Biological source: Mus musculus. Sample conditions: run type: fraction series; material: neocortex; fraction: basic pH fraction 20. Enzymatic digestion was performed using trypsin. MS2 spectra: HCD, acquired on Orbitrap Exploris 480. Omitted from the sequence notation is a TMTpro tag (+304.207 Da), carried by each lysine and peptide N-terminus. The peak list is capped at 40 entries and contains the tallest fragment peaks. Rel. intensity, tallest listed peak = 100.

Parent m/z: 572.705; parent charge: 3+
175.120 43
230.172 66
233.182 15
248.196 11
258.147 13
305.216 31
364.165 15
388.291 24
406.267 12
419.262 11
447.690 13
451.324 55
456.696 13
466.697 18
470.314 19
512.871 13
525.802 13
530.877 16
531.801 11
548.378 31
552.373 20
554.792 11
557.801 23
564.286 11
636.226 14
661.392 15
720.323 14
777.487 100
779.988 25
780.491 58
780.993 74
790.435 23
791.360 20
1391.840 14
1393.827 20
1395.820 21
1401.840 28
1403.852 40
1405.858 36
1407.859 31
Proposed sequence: TTKPQTK (confidence 0.90)
Chemical formula: C58[13C]21H137N13[15N]6O21
Theoretical neutral mass: 1715.0763 Da
Cleavages seen: 4 of 6
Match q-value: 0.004
Order not shown by the fragments: T2-K3, P4-Q5
Ions assigned:
451.32	y(1) +K
552.37	y(2) +T
777.49	y(4) +PQ
406.27	b(1) +T
470.31	b(3)++ +TK
305.22	intact tag